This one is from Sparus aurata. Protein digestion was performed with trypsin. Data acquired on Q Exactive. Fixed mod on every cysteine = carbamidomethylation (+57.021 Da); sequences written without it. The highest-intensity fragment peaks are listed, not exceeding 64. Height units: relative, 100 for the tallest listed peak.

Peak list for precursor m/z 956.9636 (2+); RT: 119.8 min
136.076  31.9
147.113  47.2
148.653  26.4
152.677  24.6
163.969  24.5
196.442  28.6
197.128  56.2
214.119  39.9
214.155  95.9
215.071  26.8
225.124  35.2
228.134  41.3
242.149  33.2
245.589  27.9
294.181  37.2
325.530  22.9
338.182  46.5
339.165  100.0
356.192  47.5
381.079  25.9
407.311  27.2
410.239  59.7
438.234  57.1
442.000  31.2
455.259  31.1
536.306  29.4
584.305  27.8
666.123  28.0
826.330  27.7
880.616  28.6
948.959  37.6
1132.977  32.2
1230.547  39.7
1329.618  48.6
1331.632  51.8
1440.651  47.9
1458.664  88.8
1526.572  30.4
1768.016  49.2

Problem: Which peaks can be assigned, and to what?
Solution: 339.17 b3-NH3; 214.16 a2; 1458.66 y12; 438.23 b4-NH3; 1329.62 y11; 1440.65 y12-H2O; 356.19 b3; 147.11 y1; 338.18 b3-H2O; 228.13 internal IN; 214.12 internal NV; 1230.55 y10; 294.18 y2; 225.12 b2-NH3; 242.15 b2; 136.08 imm Y; 455.26 b4; 536.31 y4; 584.31 b5

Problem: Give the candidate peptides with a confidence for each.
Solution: QINVEVDDTYAEEIFK
Chance of being right: 0.99

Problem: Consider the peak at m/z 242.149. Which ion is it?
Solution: At m/z 242.149 the ion is b2, which denotes the first 2 residues (QI), charge 1+.